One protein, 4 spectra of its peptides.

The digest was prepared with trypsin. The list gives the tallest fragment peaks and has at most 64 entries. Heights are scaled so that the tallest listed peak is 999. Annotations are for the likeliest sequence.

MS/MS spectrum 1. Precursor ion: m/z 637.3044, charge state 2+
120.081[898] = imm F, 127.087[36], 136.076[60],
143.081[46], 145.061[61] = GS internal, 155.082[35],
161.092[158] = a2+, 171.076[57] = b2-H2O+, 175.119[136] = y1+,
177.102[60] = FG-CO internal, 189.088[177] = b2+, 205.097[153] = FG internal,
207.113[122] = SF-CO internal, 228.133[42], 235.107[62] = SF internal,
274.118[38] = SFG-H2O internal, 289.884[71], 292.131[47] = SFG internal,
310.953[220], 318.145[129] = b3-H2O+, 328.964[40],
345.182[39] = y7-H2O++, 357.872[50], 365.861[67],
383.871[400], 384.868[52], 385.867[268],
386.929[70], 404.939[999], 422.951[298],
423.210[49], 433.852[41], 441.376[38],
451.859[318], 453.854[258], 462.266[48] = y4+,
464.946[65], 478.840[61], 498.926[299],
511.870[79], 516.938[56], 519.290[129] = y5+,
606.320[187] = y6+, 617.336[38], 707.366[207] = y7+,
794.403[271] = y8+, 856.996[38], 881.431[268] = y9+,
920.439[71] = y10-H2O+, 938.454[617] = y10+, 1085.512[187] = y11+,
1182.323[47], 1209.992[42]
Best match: TSFGSSTSGSTVR
ID confidence: 0.99

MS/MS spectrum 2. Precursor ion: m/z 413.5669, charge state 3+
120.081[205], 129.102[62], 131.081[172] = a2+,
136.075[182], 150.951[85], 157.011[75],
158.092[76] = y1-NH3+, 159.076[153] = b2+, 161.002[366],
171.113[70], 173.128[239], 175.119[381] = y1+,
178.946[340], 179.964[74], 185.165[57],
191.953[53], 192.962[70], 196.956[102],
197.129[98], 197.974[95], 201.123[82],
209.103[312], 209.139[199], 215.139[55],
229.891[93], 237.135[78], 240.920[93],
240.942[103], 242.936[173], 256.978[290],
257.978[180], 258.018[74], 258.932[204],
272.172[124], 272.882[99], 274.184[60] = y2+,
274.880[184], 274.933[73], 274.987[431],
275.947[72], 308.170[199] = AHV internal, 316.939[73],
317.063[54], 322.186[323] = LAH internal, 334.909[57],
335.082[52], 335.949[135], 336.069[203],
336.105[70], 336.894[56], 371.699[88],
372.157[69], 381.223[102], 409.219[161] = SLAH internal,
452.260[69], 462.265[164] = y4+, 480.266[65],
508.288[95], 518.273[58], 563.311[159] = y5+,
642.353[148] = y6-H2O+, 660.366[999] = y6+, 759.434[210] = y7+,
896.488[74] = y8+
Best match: ASLAHVPTSTVR
ID confidence: 0.99

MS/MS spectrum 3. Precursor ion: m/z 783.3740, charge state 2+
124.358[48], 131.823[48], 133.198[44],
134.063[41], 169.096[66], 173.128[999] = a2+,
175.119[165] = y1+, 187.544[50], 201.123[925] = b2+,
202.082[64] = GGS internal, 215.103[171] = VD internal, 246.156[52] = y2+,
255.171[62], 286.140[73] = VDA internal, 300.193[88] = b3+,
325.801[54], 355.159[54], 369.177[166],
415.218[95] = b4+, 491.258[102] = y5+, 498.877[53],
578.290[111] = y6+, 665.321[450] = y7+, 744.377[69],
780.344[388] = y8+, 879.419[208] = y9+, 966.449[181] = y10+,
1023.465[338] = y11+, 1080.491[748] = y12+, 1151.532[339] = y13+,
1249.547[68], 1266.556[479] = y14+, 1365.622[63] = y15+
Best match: SLVDAGGSVDSSGTSAR
ID confidence: 0.99

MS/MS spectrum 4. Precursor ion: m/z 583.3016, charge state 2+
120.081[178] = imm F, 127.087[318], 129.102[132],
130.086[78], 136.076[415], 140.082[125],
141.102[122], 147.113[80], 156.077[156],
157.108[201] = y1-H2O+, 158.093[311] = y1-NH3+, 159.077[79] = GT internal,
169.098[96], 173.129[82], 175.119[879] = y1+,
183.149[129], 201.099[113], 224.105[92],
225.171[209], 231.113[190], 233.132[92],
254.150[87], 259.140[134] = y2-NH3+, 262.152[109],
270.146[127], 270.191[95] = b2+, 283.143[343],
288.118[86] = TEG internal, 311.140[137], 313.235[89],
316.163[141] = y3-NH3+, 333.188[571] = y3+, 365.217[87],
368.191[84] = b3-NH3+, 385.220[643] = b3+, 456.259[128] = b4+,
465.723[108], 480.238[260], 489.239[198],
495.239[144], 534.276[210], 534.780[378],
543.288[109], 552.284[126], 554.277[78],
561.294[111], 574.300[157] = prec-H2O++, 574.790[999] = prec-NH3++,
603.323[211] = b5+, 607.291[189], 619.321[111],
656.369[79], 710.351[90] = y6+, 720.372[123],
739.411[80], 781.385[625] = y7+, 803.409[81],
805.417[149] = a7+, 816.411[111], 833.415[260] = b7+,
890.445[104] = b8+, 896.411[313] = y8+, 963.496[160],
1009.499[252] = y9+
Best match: RLDAFTEGTR
ID confidence: 0.99

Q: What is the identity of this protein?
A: UBA domain-containing protein (PTSG_09002, F2ULX5, Salpingoeca rosetta).